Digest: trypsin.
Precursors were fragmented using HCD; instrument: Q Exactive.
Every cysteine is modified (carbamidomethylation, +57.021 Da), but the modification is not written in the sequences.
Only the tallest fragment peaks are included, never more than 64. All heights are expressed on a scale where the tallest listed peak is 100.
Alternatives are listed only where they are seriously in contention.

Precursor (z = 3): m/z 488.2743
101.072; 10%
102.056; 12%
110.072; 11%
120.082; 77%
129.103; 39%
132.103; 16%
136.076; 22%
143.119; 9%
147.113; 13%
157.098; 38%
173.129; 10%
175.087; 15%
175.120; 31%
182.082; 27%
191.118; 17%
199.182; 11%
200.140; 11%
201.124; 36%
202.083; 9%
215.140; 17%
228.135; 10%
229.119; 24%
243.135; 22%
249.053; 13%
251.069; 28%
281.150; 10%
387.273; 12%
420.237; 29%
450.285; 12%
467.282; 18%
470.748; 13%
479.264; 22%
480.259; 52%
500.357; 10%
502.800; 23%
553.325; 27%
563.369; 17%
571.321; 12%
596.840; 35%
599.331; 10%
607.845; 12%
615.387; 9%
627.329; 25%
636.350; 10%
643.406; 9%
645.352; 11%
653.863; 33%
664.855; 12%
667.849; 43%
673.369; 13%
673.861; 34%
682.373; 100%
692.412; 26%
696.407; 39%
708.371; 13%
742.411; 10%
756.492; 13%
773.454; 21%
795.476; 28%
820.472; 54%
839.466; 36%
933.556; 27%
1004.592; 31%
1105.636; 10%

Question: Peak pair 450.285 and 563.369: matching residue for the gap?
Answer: The distance between the peaks is 113.084, which fits the residue mass of leucine or isoleucine (L/I), 113.084.

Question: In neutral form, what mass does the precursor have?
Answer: It comes to 1461.801 Da, via (m/z − 1.00728) × 3.

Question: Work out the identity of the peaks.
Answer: 175.120 [y(1) +R] | 450.285 [y(3) +FK] | 563.369 [y(4) +L] | 692.412 [y(5) +E] | 820.472 [y(6) +Q] | 933.556 [y(7) +I] | 467.282 [y(7)^2] | 1004.592 [y(8) +A] | 502.800 [y(8)^2] | 1105.636 [y(9) +T] | 553.325 [y(9)^2] | 596.840 [y(10)^2 +S] | 653.863 [y(11)^2 +N] | 682.373 [y(12)^2 +G] | 157.098 [b(2) +VG] | 645.352 [y(11)-NH3^2] | 673.369 [y(12)-H2O^2] | 673.861 [y(12)-NH3^2] | 129.103 [a(2)] | 202.083 [internal NS] | 215.140 [internal EL-CO] | 243.135 [internal EL] | 101.072 [Imm-Q] | 102.056 [Imm-E] | 120.082 [Imm-F]

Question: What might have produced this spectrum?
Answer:
1) VGNSTAIQELFKR (0.99)